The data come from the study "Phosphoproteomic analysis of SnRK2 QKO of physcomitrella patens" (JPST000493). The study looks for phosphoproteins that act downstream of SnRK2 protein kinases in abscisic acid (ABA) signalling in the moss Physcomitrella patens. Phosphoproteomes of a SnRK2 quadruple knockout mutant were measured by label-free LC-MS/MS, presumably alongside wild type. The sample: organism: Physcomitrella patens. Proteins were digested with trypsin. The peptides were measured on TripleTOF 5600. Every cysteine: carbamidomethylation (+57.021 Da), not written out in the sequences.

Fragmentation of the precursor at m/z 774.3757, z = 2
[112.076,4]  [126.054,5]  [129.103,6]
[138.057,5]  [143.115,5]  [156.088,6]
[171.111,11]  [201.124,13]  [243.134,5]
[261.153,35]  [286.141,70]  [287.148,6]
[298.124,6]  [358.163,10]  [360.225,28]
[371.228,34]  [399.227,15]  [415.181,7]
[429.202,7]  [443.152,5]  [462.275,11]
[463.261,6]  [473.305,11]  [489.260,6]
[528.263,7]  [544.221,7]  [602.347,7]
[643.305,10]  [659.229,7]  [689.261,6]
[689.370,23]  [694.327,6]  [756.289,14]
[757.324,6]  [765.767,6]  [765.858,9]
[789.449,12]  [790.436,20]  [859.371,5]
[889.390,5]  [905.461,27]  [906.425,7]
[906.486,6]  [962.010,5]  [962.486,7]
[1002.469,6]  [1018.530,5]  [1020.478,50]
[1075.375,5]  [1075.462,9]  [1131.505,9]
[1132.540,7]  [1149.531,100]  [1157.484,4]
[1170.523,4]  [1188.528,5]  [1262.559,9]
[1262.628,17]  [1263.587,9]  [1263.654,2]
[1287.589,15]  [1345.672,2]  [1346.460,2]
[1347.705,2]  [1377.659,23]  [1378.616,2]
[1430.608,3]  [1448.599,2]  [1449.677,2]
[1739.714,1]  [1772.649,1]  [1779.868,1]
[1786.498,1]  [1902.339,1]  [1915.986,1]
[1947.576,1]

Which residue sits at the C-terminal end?
Lysine (K)

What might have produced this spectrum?
1. VADIQ[Deamidated]DDTSEIVGGK - 0.99

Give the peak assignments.
1149.531 y11 | 286.141 b3 | 1020.478 y10 | 261.153 y3 | 371.228 a4 | 360.225 y4 | 905.461 y9 | 689.370 y7 | 1377.659 y13 | 790.436 y8 | 1262.628 y12 | 1287.589 b12 | 399.227 b4 | 171.111 b2 | 473.305 y5 | 358.163 DIQ[Deamidated] internal | 643.305 b6 | 1075.462 b10 | 1131.505 y11-H2O | 765.858 p-NH3^2+ | 429.202 ADIQ[Deamidated] internal | 528.263 b5 | 602.347 y6 | 1002.469 y10-H2O | 129.103 y1-H2O | 1188.528 b11 | 143.115 a2 | 243.134 IQ[Deamidated] internal | 859.371 b8 | 1170.523 b11-H2O

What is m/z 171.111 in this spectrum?
m/z 171.111 = b2; the first 2 residues (VA), charge 1+.

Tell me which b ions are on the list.
b2, b3, b4, b5, b6, b8, b10, b11 and b12.

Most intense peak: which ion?
The peak at m/z 1149.531 is assigned to y11, which represents the last 11 residues (QDDTSEIVGGK), charge 1+.

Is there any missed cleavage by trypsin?
No.